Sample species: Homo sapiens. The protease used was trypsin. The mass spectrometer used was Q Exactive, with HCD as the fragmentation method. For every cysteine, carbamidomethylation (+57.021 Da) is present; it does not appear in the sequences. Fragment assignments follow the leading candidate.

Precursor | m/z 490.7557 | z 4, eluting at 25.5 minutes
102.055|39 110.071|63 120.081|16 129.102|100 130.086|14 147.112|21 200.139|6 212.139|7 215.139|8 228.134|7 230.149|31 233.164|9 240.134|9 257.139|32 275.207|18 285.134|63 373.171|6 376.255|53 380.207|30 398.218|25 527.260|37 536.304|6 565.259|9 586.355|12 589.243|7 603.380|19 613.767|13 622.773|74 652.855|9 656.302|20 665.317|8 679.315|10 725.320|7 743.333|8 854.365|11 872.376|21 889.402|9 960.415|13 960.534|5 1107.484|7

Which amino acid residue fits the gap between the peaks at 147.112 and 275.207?
The gap is 128.095, which matches lysine (K), residue mass 128.095.

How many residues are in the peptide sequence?
The peptide has 16 residues.

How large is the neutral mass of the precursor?
1958.994 Da, obtained as 4 × (m/z − 1.00728).

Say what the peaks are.
147.112 is y1+ +K; 275.207 is y2+ +K; 376.255 is y3+ +T; 603.380 is y5+ +NI; 960.534 is y8+ +EDL; 652.855 is y11++ +SEK; 285.134 is b2+ +HF; 398.218 is b3+ +L; 527.260 is b4+ +E; 656.302 is b5+ +E; 743.333 is b6+ +S; 872.376 is b7+ +E; 565.259 is b9++ +KE; 622.773 is b10++ +D; 679.315 is b11++ +L; 129.102 is y1-H2O+; 130.086 is y1-NH3+; 586.355 is y5-NH3+; 536.304 is y9-NH3++; 380.207 is b3-H2O+; 725.320 is b6-H2O+; 854.365 is b7-H2O+; 613.767 is b10-H2O++; 257.139 is a2+; 200.139 is int(LN-CO); 212.139 is int(TK-H2O); 215.139 is int(IT); 228.134 is int(LN); 230.149 is int(TK); 373.171 is int(KED); 102.055 is immonium E; 110.071 is immonium H; 120.081 is immonium F

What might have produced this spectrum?
HFLEESEKEDLNITKK (prob. 99%)

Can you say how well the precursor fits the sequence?
Calculation gives m/z 490.7560, hence an error of -0.6 ppm.